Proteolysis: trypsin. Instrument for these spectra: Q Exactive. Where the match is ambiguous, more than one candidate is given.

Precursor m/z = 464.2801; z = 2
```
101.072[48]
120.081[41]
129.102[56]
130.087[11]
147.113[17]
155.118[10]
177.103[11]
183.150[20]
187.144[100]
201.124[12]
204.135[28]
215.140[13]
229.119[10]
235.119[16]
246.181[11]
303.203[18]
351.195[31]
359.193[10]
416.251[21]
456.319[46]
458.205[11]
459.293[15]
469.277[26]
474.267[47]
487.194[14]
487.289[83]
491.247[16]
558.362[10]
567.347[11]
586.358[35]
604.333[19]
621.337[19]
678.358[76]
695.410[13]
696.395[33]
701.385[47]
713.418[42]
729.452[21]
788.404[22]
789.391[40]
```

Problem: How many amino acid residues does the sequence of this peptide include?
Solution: It has 8 residues.

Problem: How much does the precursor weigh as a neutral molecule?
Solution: The neutral mass is 926.546 Da, from (m/z − 1.00728) × 2.

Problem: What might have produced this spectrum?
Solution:
1. TLQEPIVK	0.99

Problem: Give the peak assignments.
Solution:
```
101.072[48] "immonium Q"
120.081[41] "?"
129.102[56] "y1-H2O"
130.087[11] "y1-NH3"
147.113[17] "y1"
155.118[10] "?"
177.103[11] "?"
183.150[20] "?"
187.144[100] "a2"
201.124[12] "?"
204.135[28] "?"
215.140[13] "b2"
229.119[10] "?"
235.119[16] "?"
246.181[11] "y2"
303.203[18] "?"
351.195[31] "?"
359.193[10] "?"
416.251[21] "?"
456.319[46] "y4"
458.205[11] "?"
459.293[15] "?"
469.277[26] "?"
474.267[47] "?"
487.194[14] "?"
487.289[83] "?"
491.247[16] "?"
558.362[10] "?"
567.347[11] "y5-H2O"
586.358[35] "?"
604.333[19] "?"
621.337[19] "?"
678.358[76] "?"
695.410[13] "y6-H2O"
696.395[33] "y6-NH3"
701.385[47] "?"
713.418[42] "y6"
729.452[21] "?"
788.404[22] "?"
789.391[40] "?"
```
Probably mixed in: KSTVAVQGFGNVGK/3 at m/z 464.59, with y2 204.135, y3 303.203, b4 416.251, y5 474.267, b5 487.289, b6 586.358, y6 621.337, y7 678.358